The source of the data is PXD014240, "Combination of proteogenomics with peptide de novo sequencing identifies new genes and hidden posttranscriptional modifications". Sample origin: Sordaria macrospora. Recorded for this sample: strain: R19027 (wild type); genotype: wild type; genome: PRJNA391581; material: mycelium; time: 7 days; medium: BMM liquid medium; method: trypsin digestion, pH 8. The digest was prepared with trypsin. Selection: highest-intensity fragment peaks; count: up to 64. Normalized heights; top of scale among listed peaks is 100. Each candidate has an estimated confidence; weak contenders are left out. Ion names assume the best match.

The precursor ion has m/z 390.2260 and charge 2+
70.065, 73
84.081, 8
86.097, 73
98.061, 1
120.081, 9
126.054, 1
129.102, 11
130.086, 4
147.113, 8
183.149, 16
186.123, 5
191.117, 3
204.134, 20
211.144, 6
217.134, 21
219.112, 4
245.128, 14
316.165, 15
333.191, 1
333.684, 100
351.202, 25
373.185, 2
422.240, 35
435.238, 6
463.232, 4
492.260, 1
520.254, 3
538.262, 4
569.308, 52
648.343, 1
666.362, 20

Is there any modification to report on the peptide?
None to report.

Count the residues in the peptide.
Number of residues: 7.

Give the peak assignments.
333.68 = y6++ | 86.10 = immonium L/I | 70.07 = immonium P | 569.31 = y5 | 422.24 = y4 | 351.20 = y3 | 217.13 = PF-CO internal | 666.36 = y6 | 204.13 = y2 | 183.15 = a2 | 316.17 = PFA internal | 245.13 = PF internal | 129.10 = y1-H2O | 120.08 = immonium F | 147.11 = y1 | 84.08 = immonium K-NH3 | 211.14 = b2 | 186.12 = y2-H2O | 219.11 = FA internal | 463.23 = PFAF internal | 130.09 = y1-NH3 | 191.12 = FA-CO internal | 520.25 = PFAFG internal | 333.19 = y3-H2O

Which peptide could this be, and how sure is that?
1. LPFAFGK [0.99]

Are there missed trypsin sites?
The peptide contains none.

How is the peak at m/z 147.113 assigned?
The m/z 147.113 peak is y1, meaning the last residue (K), charge 1+.